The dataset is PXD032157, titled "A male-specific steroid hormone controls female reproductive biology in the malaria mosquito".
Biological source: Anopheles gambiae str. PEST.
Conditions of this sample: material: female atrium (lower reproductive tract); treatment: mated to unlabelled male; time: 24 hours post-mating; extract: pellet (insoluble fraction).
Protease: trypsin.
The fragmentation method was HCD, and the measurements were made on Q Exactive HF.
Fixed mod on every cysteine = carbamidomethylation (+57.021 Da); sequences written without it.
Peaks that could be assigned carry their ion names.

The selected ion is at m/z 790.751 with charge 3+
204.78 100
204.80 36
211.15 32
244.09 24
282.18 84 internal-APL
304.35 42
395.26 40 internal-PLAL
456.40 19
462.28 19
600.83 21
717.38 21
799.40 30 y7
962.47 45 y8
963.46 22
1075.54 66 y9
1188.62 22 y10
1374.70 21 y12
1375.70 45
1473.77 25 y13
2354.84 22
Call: TSNEAPLALVDALLYAE(+14.02)HFGPK
Probability: 25%
Close rivals: something else, probability 75%